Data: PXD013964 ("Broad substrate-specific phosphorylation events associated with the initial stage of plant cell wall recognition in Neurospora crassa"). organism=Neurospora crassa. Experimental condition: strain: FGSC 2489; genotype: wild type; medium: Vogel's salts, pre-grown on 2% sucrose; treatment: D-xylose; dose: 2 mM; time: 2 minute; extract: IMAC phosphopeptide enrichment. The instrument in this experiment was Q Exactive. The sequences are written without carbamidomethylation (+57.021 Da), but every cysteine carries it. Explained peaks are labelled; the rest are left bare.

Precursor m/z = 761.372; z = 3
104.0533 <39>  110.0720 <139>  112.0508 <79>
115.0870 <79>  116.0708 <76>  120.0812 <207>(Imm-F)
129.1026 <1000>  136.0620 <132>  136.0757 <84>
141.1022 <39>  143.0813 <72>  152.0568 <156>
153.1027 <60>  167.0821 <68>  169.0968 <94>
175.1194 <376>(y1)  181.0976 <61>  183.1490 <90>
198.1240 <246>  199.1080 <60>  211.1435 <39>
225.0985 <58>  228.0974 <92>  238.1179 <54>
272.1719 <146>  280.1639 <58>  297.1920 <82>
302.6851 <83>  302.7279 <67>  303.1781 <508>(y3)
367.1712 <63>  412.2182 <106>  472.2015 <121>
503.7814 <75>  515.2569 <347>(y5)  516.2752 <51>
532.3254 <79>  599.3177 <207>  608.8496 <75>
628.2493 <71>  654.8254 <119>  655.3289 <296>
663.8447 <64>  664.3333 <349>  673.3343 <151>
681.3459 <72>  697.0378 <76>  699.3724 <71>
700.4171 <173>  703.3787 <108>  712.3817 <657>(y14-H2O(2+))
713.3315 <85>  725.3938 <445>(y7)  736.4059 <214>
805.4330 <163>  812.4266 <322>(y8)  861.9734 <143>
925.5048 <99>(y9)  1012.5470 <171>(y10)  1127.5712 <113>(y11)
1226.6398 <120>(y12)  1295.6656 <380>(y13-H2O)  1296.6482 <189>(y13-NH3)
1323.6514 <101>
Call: FS[+79.9663]NQGARKSVDSLSPIPDAGR
Match probability: 55%
Other possibilities: FSNQGARKS[+79.9663]VDSLSPIPDAGR - 35%
Positional isomers that this scan does not fully resolve.
Observed mass: 2281.094 Da